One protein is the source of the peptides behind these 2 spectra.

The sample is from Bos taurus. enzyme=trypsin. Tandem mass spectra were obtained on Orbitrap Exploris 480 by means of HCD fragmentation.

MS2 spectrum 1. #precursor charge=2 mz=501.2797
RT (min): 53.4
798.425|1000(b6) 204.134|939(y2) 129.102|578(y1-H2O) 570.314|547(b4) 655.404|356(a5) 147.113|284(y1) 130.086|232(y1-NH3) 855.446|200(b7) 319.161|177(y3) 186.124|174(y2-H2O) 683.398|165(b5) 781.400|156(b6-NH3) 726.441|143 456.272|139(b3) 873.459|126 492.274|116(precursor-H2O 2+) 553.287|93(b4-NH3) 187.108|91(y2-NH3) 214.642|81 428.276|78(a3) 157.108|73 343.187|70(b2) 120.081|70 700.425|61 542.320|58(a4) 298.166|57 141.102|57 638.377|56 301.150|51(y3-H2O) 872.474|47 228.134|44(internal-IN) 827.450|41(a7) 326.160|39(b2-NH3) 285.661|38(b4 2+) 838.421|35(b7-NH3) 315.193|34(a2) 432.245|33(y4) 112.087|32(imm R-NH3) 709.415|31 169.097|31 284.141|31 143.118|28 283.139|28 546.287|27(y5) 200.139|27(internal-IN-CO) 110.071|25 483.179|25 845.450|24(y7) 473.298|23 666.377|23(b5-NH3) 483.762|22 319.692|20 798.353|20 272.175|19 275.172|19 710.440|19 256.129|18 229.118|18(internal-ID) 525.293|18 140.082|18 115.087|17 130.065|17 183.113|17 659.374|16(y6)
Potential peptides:
#1 RWINIDGK - 99%

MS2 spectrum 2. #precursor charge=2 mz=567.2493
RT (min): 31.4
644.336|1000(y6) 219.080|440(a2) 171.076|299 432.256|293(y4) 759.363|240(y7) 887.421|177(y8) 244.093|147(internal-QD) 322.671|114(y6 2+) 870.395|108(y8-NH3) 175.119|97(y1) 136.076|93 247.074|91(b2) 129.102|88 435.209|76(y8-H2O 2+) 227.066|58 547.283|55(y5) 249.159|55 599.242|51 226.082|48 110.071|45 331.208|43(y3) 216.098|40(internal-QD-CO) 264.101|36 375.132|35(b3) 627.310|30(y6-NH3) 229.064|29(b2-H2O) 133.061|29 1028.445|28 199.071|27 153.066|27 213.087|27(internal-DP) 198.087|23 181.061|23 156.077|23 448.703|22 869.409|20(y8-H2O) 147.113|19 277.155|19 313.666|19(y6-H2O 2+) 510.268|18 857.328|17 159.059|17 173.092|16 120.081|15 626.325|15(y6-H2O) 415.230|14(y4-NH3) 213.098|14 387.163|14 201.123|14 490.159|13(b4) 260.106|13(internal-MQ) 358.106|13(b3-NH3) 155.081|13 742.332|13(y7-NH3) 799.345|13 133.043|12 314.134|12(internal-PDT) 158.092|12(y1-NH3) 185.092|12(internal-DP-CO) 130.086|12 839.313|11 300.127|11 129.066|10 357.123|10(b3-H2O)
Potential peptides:
#1 DMQDPDTGVR - 99%

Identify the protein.
Regulator of G-protein signaling 9 (RGS9, O46469).

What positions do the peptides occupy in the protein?
DMQDPDTGVR (26-35), RWINIDGK (361-368).

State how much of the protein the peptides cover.
A total of 18 of 484 residues (4%).